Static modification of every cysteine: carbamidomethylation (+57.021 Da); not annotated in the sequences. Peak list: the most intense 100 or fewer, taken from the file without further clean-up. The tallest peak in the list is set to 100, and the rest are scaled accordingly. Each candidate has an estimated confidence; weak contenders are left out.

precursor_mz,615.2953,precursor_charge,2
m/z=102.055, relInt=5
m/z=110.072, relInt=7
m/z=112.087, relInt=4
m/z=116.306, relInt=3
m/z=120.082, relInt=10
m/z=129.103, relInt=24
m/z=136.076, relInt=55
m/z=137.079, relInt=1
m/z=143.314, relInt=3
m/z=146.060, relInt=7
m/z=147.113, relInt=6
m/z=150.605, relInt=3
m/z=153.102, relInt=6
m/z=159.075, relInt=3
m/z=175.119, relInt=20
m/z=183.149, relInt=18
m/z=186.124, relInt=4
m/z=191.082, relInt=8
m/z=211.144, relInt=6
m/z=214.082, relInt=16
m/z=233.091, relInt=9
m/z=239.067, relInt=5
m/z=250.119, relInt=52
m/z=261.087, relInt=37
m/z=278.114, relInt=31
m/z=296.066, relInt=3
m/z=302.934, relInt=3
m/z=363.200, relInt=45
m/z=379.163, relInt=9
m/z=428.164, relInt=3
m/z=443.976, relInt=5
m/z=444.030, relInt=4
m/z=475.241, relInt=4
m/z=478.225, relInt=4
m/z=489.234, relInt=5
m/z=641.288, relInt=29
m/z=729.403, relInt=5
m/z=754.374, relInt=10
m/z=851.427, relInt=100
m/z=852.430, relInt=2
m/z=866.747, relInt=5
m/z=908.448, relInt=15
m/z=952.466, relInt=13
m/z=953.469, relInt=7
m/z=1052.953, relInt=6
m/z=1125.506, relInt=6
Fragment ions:
112.087 imm(R-NH3)
136.076 imm(Y)
137.079 imm(Y) isotope
175.119 y1
183.149 int PL-CO
211.144 int PL
250.119 a2
261.087 b2-NH3
278.114 b2
363.200 y3
379.163 b3
478.225 y4
489.234 int PLYD
641.288 y5
754.374 y6
851.427 y7
852.430 y7 isotope
952.466 y8
953.469 y8 isotope
Proposed peptide: NYTPLYDSTR
Reliability: confident
PTMs: none | Mass error: +3.0 ppm | Measured neutral mass: 1228.576 Da | Residues the ladder does not order: N1-Y2, S8-T9

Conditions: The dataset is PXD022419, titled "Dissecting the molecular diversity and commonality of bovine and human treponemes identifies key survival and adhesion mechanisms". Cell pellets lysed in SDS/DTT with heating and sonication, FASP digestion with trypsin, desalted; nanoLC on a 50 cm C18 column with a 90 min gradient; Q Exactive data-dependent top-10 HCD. Protein cleavage by trypsin. These spectra were measured on Q Exactive.